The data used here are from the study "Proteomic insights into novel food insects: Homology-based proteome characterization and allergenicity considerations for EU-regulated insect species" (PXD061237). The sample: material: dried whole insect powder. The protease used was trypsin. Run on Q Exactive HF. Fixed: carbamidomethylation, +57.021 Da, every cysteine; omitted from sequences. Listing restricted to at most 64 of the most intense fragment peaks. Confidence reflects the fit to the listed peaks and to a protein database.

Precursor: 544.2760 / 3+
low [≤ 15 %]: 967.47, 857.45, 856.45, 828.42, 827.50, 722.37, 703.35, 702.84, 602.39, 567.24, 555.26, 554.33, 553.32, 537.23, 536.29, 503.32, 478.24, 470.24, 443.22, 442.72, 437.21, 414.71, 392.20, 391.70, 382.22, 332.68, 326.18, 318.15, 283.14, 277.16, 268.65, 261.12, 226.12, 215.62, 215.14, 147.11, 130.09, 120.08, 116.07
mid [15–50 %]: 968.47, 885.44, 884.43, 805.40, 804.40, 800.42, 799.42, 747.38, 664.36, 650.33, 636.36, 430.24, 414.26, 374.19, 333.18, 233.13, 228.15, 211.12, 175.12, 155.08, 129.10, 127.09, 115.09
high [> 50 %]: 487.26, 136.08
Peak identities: y1 +R (175.12) | y4 +PSA (430.24) | y4²⁺ (215.62) | y5 +G (487.26) | y6 +Y (650.33) | y7 +P (747.38) | y7²⁺ (374.19) | y8 +G (804.40) | y9 +Y (967.47) | b2 +AR (228.15) | b4 +PG (382.22) | b6 +PG (536.29) | b6²⁺ (268.65) | b7 +Q (664.36) | b7²⁺ (332.68) | b9 +YG (884.43) | b9²⁺ (442.72) | y5-NH3 (470.24) | b2-NH3 (211.12) | a7 (636.36) | a9 (856.45) | PG-CO internal (127.09) | PG internal (155.08) | PY-CO internal (233.13) | PY internal (261.12) | PGQ internal (283.14) | YGP internal (318.15) | PGPGQ internal (437.21) | immonium Y (136.08)
Call: ARPGPGQYGPYGPSAR
ID confidence: almost certain, 99%
PTMs: none | Precursor error: +3.1 ppm | Intensity explained: 65% | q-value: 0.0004 | From protein: Vitellogenin A (VgA, A0A1L5LBJ0) | Neutral mass: 1629.806 Da | Specificity: one end was not made by the enzyme | Residues whose order the peaks leave open: A1-R2, P3-G4, P5-G6, P13-A15